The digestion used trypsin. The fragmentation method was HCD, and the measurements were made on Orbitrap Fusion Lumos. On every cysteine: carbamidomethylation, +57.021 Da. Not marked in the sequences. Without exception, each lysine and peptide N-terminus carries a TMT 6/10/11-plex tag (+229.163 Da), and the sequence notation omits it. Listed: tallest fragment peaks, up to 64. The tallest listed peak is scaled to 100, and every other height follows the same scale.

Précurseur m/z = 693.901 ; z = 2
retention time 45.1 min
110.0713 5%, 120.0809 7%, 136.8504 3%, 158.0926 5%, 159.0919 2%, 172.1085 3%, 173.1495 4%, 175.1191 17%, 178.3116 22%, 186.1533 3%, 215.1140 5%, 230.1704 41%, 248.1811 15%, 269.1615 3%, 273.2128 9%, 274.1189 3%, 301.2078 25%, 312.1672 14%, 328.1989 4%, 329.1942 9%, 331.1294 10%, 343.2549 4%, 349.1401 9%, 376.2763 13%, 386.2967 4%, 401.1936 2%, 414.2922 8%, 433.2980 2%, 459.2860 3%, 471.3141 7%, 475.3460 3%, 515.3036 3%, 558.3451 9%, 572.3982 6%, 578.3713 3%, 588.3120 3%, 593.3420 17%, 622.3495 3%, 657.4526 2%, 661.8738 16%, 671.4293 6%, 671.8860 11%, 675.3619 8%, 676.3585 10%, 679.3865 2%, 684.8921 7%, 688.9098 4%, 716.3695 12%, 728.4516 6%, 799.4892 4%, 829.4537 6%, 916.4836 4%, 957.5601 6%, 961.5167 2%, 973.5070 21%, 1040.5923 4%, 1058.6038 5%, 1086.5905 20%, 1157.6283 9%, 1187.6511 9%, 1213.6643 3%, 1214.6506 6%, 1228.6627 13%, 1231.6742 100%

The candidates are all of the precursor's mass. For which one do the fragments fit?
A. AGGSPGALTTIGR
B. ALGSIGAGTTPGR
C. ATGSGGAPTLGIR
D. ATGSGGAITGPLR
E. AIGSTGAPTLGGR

Answer: B, ALGSIGAGTTPGR. Matched b and y ions by option: 3 for A, 17 for B, 3 for C, 3 for D and 9 for E.

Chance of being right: 99%
Ions assigned: 158.0926 is y1-17; 175.1191 is y1; 215.1140 is y2-17; 230.1704 is intact tag; 273.2128 is a1; 301.2078 is b1; 312.1672 is y3-17; 329.1942 is y3; 386.2967 is a2; 414.2922 is b2; 471.3141 is b3; 558.3451 is b4; 588.3120 is y6; 671.4293 is b5; 684.8921 is precursor-18(2+); 716.3695 is y8; 728.4516 is b6; 799.4892 is b7; 829.4537 is y9; 916.4836 is y10; 957.5601 is b9; 973.5070 is y11; 1040.5923 is b10-18; 1058.6038 is b10; 1086.5905 is y12